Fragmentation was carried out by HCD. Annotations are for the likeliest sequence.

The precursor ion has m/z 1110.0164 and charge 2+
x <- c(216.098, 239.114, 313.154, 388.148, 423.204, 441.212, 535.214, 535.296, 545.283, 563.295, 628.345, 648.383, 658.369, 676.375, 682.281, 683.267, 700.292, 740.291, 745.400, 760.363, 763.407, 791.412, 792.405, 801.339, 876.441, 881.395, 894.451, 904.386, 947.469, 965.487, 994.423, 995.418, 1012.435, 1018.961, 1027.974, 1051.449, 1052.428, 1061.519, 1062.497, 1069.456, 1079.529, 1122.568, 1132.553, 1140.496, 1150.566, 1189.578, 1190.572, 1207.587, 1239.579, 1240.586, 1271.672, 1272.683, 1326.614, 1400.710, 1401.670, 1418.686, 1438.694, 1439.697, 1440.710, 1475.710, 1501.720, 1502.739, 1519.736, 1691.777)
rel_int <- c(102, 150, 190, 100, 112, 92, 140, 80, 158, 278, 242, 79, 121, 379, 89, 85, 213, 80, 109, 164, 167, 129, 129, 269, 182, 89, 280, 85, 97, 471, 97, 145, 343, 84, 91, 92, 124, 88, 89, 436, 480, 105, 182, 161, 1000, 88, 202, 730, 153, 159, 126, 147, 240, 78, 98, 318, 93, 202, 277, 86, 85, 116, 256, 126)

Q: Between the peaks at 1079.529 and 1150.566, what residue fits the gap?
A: The gap equals 71.037 and corresponds to alanine (A), which has a residue mass of 71.037.

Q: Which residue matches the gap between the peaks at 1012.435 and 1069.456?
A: The gap is 57.021, which matches glycine (G), residue mass 57.021.

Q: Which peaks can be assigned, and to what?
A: y2+ 313.154; y3+ 441.212; y6+ 700.292; y7+ 801.339; y9+ 1012.435; y10+ 1069.456; y11+ 1140.496; b2+ 239.114; b6+ 563.295; b7+ 676.375; b8+ 763.407; b9+ 894.451; b10+ 965.487; b11+ 1079.529; b12+ 1150.566; b13+ 1207.587; b15+ 1418.686; b16+ 1519.736; b16++ 760.363; b18+ 1691.777; y3-H2O+ 423.204; y6-H2O+ 682.281; y6-NH3+ 683.267; y9-H2O+ 994.423; y9-NH3+ 995.418; y10-H2O+ 1051.449; y10-NH3+ 1052.428; b6-H2O+ 545.283; b7-H2O+ 658.369; b8-H2O+ 745.400; b9-H2O+ 876.441; b10-H2O+ 947.469; b11-H2O+ 1061.519; b11-NH3+ 1062.497; b12-H2O+ 1132.553; b13-H2O+ 1189.578; b13-NH3+ 1190.572; b15-NH3+ 1401.670; b16-H2O+ 1501.720; b19-NH3++ 881.395; b21-NH3++ 1018.961; a6+ 535.296; a7+ 648.383; a12+ 1122.568; internal NT 216.098; internal NTN(deam)G 388.148

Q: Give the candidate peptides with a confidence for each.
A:
#1 HTGPGILSMANAGPNTN(deam)GSQFF 99%

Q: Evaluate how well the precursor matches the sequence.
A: Calculated m/z 1110.0129 implies an error of +3.1 ppm.

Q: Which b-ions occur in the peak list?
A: b2, b6, b7, b8, b9, b10, b11, b12, b13, b15, b16 and b18.

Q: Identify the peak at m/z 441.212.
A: m/z 441.212 represents y3+, namely the last 3 residues (QFF), charge 1+.

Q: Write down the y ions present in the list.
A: y2, y3, y6, y7, y9, y10 and y11.